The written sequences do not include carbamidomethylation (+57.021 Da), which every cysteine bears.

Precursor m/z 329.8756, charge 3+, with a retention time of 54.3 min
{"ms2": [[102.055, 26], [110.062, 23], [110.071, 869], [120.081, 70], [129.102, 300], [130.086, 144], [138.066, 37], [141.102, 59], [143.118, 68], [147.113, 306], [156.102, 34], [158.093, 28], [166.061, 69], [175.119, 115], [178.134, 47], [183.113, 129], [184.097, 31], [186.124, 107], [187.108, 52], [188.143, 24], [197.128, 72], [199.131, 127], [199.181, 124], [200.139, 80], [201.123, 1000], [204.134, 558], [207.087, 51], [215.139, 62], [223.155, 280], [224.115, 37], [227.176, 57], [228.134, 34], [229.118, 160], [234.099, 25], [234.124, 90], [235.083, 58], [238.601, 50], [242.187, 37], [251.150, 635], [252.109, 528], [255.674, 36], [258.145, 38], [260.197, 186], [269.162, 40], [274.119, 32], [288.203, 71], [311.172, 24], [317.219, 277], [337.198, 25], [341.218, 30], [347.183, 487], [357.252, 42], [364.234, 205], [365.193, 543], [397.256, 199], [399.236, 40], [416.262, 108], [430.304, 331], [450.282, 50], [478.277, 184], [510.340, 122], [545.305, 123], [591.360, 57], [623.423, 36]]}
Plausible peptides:
- HNLLLHLK - 0.99
Molecular formula: C46H78N14O10; Precursor error: +2.5 ppm; Share of listed intensity explained: 59%; Protein match: Endoribonuclease LACTB2 (LACTB2, Q53H82); Protein positions: 259-266; Neutral mass: 986.605 Da; Order taken from the database: H1-N2
Labelled peaks: immonium H at 110.071, y1-H2O at 129.102, y1-NH3 at 130.086, y1 at 147.113, y3++ at 199.131, int. LL-CO at 199.181, int. NL-CO at 200.139, int. LH-CO at 223.155, a2 at 224.115, int. LL at 227.176, int. NL at 228.134, b2-H2O at 234.099, b2-NH3 at 235.083, y2-H2O at 242.187, int. LH at 251.150, b2 at 252.109, y4++ at 255.674, y2 at 260.197, a3 at 337.198, int. NLL at 341.218, b3-H2O at 347.183, int. LLH at 364.234, b3 at 365.193, y3 at 397.256, a4 at 450.282, b4 at 478.277, y4 at 510.340, b5 at 591.360, y5 at 623.423

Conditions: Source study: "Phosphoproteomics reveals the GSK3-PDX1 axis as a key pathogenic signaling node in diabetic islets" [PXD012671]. Organisms in this study: Homo sapiens and Mus musculus. Recorded for this sample: material: pancreatic islets. The protease here was trypsin. The peptide ions were fragmented by HCD; the mass spectrometer was Q Exactive.